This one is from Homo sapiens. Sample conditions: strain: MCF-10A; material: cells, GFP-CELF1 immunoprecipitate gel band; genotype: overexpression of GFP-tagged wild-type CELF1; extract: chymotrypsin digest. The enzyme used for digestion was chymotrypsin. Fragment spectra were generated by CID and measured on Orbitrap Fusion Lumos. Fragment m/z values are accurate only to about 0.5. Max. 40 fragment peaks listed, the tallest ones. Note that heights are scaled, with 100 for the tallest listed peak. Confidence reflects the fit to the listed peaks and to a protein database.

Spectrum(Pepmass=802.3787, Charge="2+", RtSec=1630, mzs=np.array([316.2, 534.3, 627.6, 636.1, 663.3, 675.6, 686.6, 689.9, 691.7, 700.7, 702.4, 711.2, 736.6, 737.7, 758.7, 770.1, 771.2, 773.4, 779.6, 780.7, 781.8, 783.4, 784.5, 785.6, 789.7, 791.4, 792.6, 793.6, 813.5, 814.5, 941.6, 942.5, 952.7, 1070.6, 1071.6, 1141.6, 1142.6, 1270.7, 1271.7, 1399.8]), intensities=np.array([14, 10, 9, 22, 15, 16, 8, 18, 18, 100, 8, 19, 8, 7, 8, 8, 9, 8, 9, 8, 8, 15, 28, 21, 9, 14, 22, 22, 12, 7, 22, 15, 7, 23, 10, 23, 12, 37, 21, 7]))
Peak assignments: 534.3 [y4] | 663.3 [y5 +E] | 791.4 [y6 +Q] | 316.2 [b3 +ESV] | 813.5 [b8] | 941.6 [b9 +Q] | 1070.6 [b10 +E] | 1141.6 [b11 +A] | 1270.7 [b12 +E] | 1399.8 [b13 +E] | 700.7 [b13²⁺] | 773.4 [y6-H2O] | 636.1 [b12²⁺ or y11-H2O²⁺] | 793.6 [prec-H2O²⁺] | 814.5 [b8 isotope] | 942.5 [b9 isotope] | 1071.6 [b10 isotope] | 1142.6 [b11 isotope]
Rank 1: ESVAAKNLQEAEEW (firm, 99%)
PTMs: none; Molecular formula: C69H106N18O26; Theoretical neutral mass: 1602.7526 Da; Precursor mass error: -6.1 ppm; Cleavages seen: 7 of 13; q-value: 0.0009; Source protein: Vimentin (VIM, P08670)